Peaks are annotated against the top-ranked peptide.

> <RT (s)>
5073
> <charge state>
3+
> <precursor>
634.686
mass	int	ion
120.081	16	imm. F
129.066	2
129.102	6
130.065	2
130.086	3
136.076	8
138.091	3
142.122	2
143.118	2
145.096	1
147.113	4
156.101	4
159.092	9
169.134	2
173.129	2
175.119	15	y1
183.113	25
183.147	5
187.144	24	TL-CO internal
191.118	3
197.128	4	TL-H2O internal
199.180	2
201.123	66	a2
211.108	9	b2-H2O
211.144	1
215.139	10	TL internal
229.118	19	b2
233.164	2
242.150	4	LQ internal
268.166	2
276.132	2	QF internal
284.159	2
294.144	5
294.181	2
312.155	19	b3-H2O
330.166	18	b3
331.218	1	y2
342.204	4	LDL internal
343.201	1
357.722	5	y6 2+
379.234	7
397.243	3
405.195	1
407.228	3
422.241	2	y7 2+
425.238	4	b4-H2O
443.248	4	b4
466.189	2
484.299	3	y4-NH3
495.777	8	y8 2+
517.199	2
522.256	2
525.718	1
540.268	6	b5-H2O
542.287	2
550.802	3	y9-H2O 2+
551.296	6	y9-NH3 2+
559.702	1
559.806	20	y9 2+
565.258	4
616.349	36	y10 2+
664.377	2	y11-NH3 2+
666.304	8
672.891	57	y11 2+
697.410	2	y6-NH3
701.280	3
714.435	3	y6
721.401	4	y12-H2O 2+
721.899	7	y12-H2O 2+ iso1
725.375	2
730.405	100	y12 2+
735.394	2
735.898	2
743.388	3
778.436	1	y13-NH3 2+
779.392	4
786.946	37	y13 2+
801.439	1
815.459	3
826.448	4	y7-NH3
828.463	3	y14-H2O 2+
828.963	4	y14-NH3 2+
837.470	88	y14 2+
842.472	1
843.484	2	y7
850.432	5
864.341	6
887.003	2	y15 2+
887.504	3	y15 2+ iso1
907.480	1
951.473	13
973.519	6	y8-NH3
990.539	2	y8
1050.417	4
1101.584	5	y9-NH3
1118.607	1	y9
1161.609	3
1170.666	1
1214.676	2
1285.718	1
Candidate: EVTLDLLQFENVAVRR
ID confidence: 99%
Chemical formula: C84H140N24O26
Theoretical neutral mass: 1901.0371 Da
Intensity explained: 77%
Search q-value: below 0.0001
Taxon: Dicentrarchus labrax
Neutral mass: 1901.036 Da
Order taken from the database: N11-V14

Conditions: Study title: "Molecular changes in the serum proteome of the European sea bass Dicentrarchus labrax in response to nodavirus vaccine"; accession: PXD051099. Species: Dicentrarchus labrax. The protease used was trypsin. What were the spectra measured on? Orbitrap Exploris 480.